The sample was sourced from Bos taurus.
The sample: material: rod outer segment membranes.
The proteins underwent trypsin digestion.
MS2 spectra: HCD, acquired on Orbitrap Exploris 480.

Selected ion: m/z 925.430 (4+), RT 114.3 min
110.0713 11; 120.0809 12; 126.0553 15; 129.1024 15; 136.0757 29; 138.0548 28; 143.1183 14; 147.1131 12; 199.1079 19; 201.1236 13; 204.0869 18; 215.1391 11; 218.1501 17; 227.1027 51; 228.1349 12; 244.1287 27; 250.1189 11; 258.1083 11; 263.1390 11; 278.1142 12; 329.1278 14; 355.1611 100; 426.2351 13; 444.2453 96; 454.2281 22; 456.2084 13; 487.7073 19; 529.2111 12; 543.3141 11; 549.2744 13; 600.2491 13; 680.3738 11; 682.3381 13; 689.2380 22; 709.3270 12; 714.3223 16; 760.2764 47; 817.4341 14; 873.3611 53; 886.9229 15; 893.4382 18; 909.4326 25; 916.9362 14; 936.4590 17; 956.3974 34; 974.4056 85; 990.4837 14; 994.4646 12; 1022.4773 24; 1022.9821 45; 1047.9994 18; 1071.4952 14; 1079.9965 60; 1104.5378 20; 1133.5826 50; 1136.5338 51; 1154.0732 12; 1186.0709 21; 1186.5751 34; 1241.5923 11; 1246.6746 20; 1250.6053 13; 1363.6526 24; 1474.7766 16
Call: C(cam)PAC(cam)AEAITPEQVLDGDVNELTDM(ox)VHHHVPEAK, almost certain
Matched intensity: 73%
Cleavages seen: 17 of 32
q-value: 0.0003
Protein: Retinal-specific phospholipid-transporting ATPase ABCA4 (ABCA4, F1MWM0)
Protein's organism: Bos taurus
Stretches of unproven order: C1-A3, C4-E6, P10-Q12, G16-D17, N19-H26, P30-E31
Peak annotations:
110.0713 11 (immonium H); 120.0809 12 (?); 126.0553 15 (?); 129.1024 15 (y1-H2O); 136.0757 29 (?); 138.0548 28 (?); 143.1183 14 (?); 147.1131 12 (y1); 199.1079 19 (int TP); 201.1236 13 (y2-NH3); 204.0869 18 (?); 215.1391 11 (int IT); 218.1501 17 (y2); 227.1027 51 (int PE); 228.1349 12 (int QV); 244.1287 27 (?); 250.1189 11 (?); 258.1083 11 (int EQ); 263.1390 11 (?); 278.1142 12 (?); 329.1278 14 (b3); 355.1611 100 (int PEQ); 426.2351 13 (y4-H2O); 444.2453 96 (y4); 454.2281 22 (int PEQV); 456.2084 13 (int TPEQ); 487.7073 19 (?); 529.2111 12 (int PAC(cam)AE); 543.3141 11 (y5); 549.2744 13 (?); 600.2491 13 (int PAC(cam)AEA); 680.3738 11 (y6); 682.3381 13 (int PEQVLD); 689.2380 22 (b6); 709.3270 12 (?); 714.3223 16 (?); 760.2764 47 (b7); 817.4341 14 (y7); 873.3611 53 (b8); 886.9229 15 (y15^2); 893.4382 18 (?); 909.4326 25 (p-CH4SO^4); 916.9362 14 (?); 936.4590 17 (y16^2); 956.3974 34 (b9-H2O); 974.4056 85 (b9); 990.4837 14 (y18-CH4SO^2); 994.4646 12 (?); 1022.4773 24 (y18^2); 1022.9821 45 (y18^2 iso1); 1047.9994 18 (y19-CH4SO^2); 1071.4952 14 (?); 1079.9965 60 (y19^2); 1104.5378 20 (y20-CH4SO^2); 1133.5826 50 (?); 1136.5338 51 (y20^2); 1154.0732 12 (y21-CH4SO^2); 1186.0709 21 (y21^2); 1186.5751 34 (y21^2 iso1); 1241.5923 11 (y22-NH3^2); 1246.6746 20 (?); 1250.6053 13 (?); 1363.6526 24 (?); 1474.7766 16 (?)